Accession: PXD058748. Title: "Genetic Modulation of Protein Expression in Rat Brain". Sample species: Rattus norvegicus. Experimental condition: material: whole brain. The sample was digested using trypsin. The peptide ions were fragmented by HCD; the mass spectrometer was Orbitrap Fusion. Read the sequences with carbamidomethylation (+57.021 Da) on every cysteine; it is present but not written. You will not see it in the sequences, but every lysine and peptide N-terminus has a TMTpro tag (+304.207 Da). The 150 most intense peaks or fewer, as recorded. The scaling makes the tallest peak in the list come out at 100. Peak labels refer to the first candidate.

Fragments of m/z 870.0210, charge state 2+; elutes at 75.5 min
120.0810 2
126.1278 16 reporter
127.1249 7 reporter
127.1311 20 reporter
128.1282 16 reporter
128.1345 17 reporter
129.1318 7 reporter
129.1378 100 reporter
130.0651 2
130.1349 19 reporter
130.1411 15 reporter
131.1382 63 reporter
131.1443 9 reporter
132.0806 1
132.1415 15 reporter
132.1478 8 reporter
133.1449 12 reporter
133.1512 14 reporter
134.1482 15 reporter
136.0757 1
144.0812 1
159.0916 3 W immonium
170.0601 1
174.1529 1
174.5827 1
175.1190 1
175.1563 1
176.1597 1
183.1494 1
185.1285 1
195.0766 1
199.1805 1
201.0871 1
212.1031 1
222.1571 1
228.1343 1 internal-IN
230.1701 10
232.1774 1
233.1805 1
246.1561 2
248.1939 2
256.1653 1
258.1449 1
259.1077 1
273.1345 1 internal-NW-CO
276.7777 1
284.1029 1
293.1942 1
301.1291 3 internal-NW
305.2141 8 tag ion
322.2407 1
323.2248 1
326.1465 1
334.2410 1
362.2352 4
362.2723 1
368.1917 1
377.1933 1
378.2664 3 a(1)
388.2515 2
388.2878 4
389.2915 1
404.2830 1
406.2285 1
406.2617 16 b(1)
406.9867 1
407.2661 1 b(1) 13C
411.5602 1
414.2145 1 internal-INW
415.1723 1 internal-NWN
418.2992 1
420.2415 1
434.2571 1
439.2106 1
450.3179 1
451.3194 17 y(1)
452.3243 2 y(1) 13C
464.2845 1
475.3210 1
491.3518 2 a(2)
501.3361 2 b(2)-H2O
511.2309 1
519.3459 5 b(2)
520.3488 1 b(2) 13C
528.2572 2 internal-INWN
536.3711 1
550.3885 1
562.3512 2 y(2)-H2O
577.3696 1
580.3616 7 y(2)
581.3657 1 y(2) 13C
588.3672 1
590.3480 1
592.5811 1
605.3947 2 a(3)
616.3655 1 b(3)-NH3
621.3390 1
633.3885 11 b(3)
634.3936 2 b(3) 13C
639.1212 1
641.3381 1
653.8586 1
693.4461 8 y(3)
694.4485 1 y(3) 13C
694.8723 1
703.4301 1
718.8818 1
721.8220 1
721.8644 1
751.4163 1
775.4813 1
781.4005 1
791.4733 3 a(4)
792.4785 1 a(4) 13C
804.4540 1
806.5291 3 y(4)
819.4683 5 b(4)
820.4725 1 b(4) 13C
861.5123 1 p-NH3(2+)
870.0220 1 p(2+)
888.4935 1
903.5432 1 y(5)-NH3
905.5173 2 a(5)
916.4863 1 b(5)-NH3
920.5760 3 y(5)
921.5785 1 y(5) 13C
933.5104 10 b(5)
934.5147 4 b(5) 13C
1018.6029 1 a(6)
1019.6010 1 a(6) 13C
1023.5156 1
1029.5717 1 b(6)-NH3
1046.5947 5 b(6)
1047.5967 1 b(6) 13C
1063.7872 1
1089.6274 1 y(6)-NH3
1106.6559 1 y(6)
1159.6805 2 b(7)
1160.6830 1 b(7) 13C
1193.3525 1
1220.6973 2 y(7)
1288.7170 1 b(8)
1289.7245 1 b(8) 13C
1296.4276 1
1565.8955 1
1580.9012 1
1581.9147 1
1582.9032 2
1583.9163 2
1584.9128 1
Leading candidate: TINWNLLEK
Assignment confidence: 99%
Modifications: only the fixed ones; Molecular formula: C68[13C]14H133N15[15N]4O21; Monoisotopic mass: 1738.0275 Da; Cleavages seen: 8 of 8; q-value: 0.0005; Protein: Protein kinase C delta type (Prkcd, P09215); Position in protein: 603-611; Measured neutral mass: 1738.027 Da; Order not shown by the fragments: none